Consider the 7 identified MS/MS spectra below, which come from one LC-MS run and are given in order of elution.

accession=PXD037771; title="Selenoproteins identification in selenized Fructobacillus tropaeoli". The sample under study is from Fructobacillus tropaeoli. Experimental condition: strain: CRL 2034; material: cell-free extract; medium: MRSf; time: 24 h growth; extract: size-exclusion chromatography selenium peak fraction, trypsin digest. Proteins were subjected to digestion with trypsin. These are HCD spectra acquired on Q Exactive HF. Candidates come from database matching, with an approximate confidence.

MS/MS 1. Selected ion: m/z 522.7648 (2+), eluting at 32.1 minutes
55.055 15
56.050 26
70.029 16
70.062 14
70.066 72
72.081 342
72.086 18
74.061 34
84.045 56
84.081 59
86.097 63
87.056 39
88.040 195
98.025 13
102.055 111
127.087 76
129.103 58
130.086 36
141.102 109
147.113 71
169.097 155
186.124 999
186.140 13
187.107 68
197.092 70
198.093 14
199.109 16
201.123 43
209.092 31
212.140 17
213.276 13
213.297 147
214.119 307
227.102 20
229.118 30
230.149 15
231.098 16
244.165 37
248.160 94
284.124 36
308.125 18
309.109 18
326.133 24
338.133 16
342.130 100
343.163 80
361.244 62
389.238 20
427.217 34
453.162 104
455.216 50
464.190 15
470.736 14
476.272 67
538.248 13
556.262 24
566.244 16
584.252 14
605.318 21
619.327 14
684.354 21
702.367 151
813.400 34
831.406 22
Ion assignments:
147.11 y1
248.16 y2
361.24 y3
476.27 y4
605.32 y5
702.37 y6
831.41 y7
214.12 b2
343.16 b3
129.10 y1-H2O
130.09 y1-NH3
230.15 y2-H2O
684.35 y6-H2O
813.40 y7-H2O
197.09 b2-NH3
326.13 b3-NH3
87.06 a1
186.12 a2
199.11 internal-EP-CO
201.12 internal-VE-CO
209.09 internal-EP-H2O
227.10 internal-EP
229.12 internal-VE
342.13 internal-PED
455.22 internal-VEPE
556.26 internal-PEDLT
70.07 imm P
72.08 imm V
74.06 imm T
84.05 imm E-H2O
84.08 imm K-NH3
86.10 imm L/I
88.04 imm D
102.06 imm E
198.09 b2-NH3 iso1
Matches:
1) NVEPEDLTK: 99%
PTMs: none
Protein: ATP-dependent Clp protease ATP-binding subunit ClpX (clpX, A0A3F3GX74)
Taxon: Fructobacillus tropaeoli
Residues the ladder does not order: N1-V2

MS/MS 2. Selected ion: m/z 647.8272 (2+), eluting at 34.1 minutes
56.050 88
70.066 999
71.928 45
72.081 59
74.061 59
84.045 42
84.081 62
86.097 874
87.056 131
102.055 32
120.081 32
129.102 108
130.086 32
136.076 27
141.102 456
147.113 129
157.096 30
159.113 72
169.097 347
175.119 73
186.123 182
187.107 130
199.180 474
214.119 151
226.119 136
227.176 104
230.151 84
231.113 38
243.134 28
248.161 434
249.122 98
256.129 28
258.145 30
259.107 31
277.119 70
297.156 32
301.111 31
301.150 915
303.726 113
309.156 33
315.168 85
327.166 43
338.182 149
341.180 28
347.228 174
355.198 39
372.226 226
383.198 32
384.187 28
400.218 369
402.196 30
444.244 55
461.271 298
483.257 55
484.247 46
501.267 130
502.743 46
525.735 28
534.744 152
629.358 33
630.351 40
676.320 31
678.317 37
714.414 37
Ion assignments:
175.12 y1
338.18 y2
534.74 y10²⁺
227.18 b2
678.32 y6-CH4SO
502.74 y10-CH4SO²⁺
525.74 y10-H2O²⁺
199.18 a2
226.12 internal-PAG
327.17 internal-PAGT
384.19 internal-PAGTG
70.07 imm P
74.06 imm T
84.05 imm E-H2O
86.10 imm L/I
102.06 imm E
136.08 imm Y
Matches:
1) IIPAGTGM[Oxidation]AEYR: 85%
PTMs: oxidation on M8
Protein: DNA-directed RNA polymerase subunit beta' (rpoC, A0A3F3H2A3)
Taxon: Fructobacillus tropaeoli
Residues the ladder does not order: P3-E10

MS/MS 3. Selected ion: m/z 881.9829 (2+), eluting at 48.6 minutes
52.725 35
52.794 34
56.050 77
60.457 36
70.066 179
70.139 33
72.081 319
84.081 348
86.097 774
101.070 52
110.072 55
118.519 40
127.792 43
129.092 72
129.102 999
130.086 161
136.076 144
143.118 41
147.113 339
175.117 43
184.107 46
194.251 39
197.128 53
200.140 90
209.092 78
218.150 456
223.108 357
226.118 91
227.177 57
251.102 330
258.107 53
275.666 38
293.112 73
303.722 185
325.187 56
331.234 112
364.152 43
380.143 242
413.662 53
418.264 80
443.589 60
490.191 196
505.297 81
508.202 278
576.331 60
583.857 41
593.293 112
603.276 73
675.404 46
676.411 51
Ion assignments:
147.11 y1
218.15 y2
331.23 y3
418.26 y4
505.30 y5
576.33 y6
675.40 y7
251.10 b2
380.14 b3
508.20 b5
129.10 y1-H2O
130.09 y1-NH3
200.14 y2-H2O
490.19 b5-H2O
603.28 b6-H2O
223.11 a2
258.11 internal-EAG
293.11 internal-YE
364.15 internal-YEA
70.07 imm P
72.08 imm V
84.08 imm K-NH3
86.10 imm L/I
136.08 imm Y
Matches:
1) SYEAGIKPIEVASSIAK: 99%
PTMs: none
Protein: Threonine--tRNA ligase (thrS, A0A3F3GWV5)
Taxon: Fructobacillus tropaeoli
Residues the ladder does not order: S1-Y2, A4-G5, I6-E10

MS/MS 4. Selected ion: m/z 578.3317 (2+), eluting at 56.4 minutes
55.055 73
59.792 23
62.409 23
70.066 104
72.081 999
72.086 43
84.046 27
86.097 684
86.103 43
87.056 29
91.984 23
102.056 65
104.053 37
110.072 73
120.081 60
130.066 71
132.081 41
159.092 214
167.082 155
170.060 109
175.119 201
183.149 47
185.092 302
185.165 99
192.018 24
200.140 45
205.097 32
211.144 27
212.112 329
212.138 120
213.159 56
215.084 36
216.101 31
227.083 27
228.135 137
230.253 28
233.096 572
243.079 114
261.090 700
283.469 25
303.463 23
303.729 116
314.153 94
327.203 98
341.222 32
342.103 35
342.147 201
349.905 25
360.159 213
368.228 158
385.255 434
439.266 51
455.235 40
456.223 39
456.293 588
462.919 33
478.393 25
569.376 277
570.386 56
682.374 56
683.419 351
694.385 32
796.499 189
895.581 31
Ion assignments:
175.12 y1
385.26 y3
456.29 y4
569.38 y5
683.42 y6
796.50 y7
261.09 b2
360.16 b3
368.23 y3-NH3
439.27 y4-NH3
243.08 b2-H2O
342.15 b3-H2O
455.24 b4-H2O
102.06 a1
233.10 a2
183.15 internal-PL-CO
185.17 internal-VL-CO
200.14 internal-LN-CO
211.14 internal-PL
213.16 internal-VL
228.14 internal-LN
327.20 internal-VLN
70.07 imm P
72.08 imm V
84.05 imm E-H2O
86.10 imm L/I
87.06 imm N
104.05 imm M
Matches:
1) EMVLNIAPLR: 99%
PTMs: none
Protein: Glucose-6-phosphate 1-dehydrogenase (zwf, A0ABN9YYD4)
Taxon: Fructobacillus tropaeoli
Residues the ladder does not order: E1-M2, P8-L9

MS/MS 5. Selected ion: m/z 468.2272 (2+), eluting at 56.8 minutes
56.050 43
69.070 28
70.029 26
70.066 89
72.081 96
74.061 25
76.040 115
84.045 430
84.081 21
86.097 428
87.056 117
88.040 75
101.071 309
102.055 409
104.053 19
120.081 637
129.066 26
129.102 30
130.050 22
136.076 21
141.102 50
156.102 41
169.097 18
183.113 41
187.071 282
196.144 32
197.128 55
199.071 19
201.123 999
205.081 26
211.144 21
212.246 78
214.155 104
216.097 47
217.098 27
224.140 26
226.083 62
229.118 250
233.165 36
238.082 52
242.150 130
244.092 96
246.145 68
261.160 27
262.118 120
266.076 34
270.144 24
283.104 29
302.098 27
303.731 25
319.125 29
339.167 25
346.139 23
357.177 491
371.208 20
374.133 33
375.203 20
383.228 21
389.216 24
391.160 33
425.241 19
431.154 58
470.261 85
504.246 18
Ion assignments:
76.04 y1
205.08 y2
319.13 y3
229.12 b2
357.18 b3
470.26 b4
187.07 y2-H2O
302.10 y3-NH3
339.17 b3-H2O
88.04 a1
201.12 a2
214.16 internal-IQ-CO
216.10 internal-NE-CO
226.08 internal-NE-H2O
233.17 internal-IF-CO
242.15 internal-IQ
244.09 internal-NE
261.16 internal-IF
262.12 internal-FN
375.20 internal-IFN
389.22 internal-QIF
391.16 internal-FNE
504.25 internal-IFNE
84.05 imm E-H2O
86.10 imm L/I
87.06 imm N
101.07 imm Q
102.06 imm E
120.08 imm F
Matches:
1) DIQIFNEG: 95%
PTMs: none
Protein: Large ribosomal subunit protein uL23 (rplW, A0A3F3HBM4)
Taxon: Fructobacillus tropaeoli
Residues the ladder does not order: D1-I2

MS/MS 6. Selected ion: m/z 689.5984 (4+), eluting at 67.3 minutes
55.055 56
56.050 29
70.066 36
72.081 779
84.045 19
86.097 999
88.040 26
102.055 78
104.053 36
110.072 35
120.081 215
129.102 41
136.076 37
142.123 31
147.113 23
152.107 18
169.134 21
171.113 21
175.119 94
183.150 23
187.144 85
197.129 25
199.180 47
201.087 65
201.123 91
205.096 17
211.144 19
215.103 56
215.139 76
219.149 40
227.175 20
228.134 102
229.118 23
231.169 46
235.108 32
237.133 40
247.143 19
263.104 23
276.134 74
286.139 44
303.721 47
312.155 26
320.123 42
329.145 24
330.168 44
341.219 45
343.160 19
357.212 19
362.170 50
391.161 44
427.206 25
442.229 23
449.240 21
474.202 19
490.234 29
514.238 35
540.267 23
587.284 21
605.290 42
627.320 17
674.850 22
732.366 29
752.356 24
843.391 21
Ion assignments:
175.12 y1
427.21 y3
514.24 y4
627.32 y5
843.39 y7
540.27 y9²⁺
674.85 y12²⁺
732.37 y13²⁺
215.14 b2
330.17 b3
605.29 b6
752.36 b7
197.13 b2-H2O
312.16 b3-H2O
587.28 b6-H2O
187.14 a2
171.11 internal-LG
201.12 internal-IS
205.10 internal-FG
215.10 internal-VD
219.15 internal-FV-CO
228.13 internal-LGG
229.12 internal-DL
235.11 internal-DF-CO
237.13 internal-VH
247.14 internal-FV
263.10 internal-DF
276.13 internal-FGA
286.14 internal-DLG
320.12 internal-DFG
329.15 internal-GGVD
343.16 internal-DLGG
362.17 internal-FVD
391.16 internal-DFGA
72.08 imm V
84.05 imm E-H2O
86.10 imm L/I
88.04 imm D
102.06 imm E
110.07 imm H
120.08 imm F
Matches:
1) LTDFGAFVDLGGVDGLVHVSEISHDR: 90%
PTMs: none
Residues the ladder does not order: L1-T2, F4-A6, V8-V13, G15-V17, H18-V19, S20-E21, H24-D25

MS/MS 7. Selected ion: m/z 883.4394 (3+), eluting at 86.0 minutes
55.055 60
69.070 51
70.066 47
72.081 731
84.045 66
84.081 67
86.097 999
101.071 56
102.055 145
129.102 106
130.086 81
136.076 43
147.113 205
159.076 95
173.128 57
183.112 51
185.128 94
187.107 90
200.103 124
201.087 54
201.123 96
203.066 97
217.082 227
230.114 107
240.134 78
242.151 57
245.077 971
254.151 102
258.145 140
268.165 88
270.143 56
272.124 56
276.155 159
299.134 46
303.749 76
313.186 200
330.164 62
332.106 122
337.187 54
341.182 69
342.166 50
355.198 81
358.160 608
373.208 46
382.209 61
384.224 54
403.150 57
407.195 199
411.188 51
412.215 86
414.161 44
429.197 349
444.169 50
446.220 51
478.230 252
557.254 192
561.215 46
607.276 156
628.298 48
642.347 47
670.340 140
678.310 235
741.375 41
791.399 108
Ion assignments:
147.11 y1
276.16 y2
407.20 y3
478.23 y4
607.28 y5
678.31 y6
791.40 y7
245.08 b2
358.16 b3
429.20 b4
557.25 b5
670.34 b6
741.38 b7
129.10 y1-H2O
130.09 y1-NH3
258.15 y2-H2O
411.19 b4-H2O
217.08 a2
330.16 a3
642.35 a6
159.08 internal-AS
173.13 internal-SI-CO
183.11 internal-SI-H2O
185.13 internal-IA
200.10 internal-AQ
201.09 internal-AE
201.12 internal-SI
203.07 internal-SD
230.11 internal-SAA
242.15 internal-QI
272.12 internal-AEA
313.19 internal-IAQ
332.11 internal-SDE
384.22 internal-AQIA
72.08 imm V
84.05 imm E-H2O
84.08 imm K-NH3
86.10 imm L/I
101.07 imm Q
102.06 imm E
Matches:
1) DEIAQIASISAASDEVGSLIAEAMEK: 99%
PTMs: none
Protein: Chaperonin GroEL (groEL, A0A3F3GZF0)
Taxon: Fructobacillus tropaeoli
Residues the ladder does not order: D1-E2, S8-L19